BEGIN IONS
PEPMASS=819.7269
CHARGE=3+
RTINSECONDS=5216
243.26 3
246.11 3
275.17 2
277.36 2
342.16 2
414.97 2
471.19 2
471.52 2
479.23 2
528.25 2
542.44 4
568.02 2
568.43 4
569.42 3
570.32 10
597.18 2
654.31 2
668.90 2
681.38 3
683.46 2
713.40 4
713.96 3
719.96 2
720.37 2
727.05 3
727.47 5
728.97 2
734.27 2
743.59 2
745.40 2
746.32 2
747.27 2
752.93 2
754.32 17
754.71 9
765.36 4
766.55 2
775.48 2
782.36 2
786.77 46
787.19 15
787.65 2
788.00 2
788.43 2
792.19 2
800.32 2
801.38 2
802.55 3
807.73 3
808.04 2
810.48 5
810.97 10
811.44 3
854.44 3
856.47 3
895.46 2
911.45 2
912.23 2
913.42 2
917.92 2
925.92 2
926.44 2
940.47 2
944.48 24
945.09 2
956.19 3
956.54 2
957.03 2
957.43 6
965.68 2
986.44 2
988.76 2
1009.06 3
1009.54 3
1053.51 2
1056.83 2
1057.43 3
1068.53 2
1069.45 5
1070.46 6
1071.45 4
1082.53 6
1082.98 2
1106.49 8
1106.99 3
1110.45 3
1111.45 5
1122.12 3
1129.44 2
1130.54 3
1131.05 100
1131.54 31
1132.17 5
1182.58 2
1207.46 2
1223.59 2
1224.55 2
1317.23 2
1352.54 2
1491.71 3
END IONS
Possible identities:
1. VPPFEPAIDATIETDNKEEDAR: 0.90
Mods: none
Calculated monoisotopic mass: 2456.1707 Da
Precursor mass error: -4.8 ppm
From protein: E1 ubiquitin-activating enzyme (AB1Y20_007179, A0AB34IWQ4)
Taxon: Prymnesium parvum
Observed mass: 2456.159 Da
Annotation: {"y2": 246.11, "b5": 570.32, "y20+++": 754.32, "y21+++": 786.77, "y17++": 944.48, "y18++": 1009.06, "y19++": 1082.53, "b20++": 1106.49, "y20++": 1131.05, "y13": 1491.71}

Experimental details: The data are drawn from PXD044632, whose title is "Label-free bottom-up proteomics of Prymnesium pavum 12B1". Source species: Prymnesium parvum. Sample details: strain: 12B1; material: lyophilized cell pellet; extract: tryptic peptides (urea/SDS lysate). For digestion, trypsin was used. How were the spectra acquired? On Orbitrap Fusion, using CID. Fragments were measured at unit resolution, so match them within 0.5 m/z.